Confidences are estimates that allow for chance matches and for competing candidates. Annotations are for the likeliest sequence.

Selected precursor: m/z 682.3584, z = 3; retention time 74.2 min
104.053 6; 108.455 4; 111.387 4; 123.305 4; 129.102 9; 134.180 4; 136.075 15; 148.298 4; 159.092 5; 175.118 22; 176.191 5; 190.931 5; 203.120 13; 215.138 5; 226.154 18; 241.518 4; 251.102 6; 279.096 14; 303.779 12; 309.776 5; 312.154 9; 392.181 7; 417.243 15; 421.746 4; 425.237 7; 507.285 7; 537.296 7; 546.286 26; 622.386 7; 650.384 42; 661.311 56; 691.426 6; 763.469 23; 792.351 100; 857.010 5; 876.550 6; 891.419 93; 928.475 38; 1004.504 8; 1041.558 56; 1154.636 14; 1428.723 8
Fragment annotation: 104.05 = immonium M; 136.08 = immonium Y; 175.12 = y1; 226.15 = PK internal; 251.10 = a2; 279.10 = b2; 312.15 = PVD internal; 392.18 = b3; 417.24 = y3; 425.24 = PVDL internal; 546.29 = y4; 650.38 = PKPVDL internal; 661.31 = y5; 792.35 = y6; 891.42 = y7; 928.48 = b8; 1004.50 = y8; 1041.56 = b9; 1154.64 = b10; 1428.72 = y12
Best candidate: YDLPKPVDLIVMDELER (99%)
Modifications: none
Monoisotopic mass: 2044.0551 Da
Matched intensity: 79%
Cleavages seen: 11 of 16
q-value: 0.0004
Protein match: Supervillin-like isoform X1 (LOC116289420, A0A6P8H731)
Measured neutral mass: 2044.053 Da

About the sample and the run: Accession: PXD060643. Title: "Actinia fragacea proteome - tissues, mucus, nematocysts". The sample was prepared from Actinia fragacea. Sample details: extract: SDT buffer protein extract, trypsin digest. Digestion was done with trypsin. Mass spectrometer Q Exactive HF, fragmentation HCD.